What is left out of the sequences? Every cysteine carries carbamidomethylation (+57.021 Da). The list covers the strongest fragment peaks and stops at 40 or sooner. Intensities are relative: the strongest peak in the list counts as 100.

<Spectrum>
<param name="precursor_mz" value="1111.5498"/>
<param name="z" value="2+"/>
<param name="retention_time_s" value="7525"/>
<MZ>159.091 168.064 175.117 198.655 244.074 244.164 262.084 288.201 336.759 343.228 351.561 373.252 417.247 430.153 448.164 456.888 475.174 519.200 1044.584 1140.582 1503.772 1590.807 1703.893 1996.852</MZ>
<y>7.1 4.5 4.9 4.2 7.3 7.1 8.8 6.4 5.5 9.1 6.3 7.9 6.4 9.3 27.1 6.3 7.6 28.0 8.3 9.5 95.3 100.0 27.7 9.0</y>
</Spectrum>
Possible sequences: {"CTWAISPEQTSGNIIFEIR": 0.90}
Modifications: only the fixed ones
Chemical formula: C98H152N26O31S
Monoisotopic mass: 2221.0838 Da
Explained intensity: 79%
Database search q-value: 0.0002
Protein match: CUB domain-containing protein (MEDL_17712, A0A8S3R355)
Protein positions: 623-641
Protein's organism: Mytilus edulis
Precursor neutral mass: 2221.085 Da
Residues whose order the peaks leave open: C1-T2, P7-F16
Assigned peaks: 175.117 = y1, 288.201 = y2, 417.247 = y3, 1503.772 = y13, 1590.807 = y14, 1703.893 = y15, 262.084 = b2, 448.164 = b3, 519.200 = b4, 244.074 = b2-H2O, 430.153 = b3-H2O, 159.091 = W immonium

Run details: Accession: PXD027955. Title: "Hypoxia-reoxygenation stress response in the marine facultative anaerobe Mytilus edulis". Taxonomy: Mytilus edulis. Conditions of this sample: material: digestive gland mitochondria; extract: phosphoprotein enrichment; treatment: normoxic control. The proteins underwent trypsin digestion. The instrument in this experiment was Q Exactive.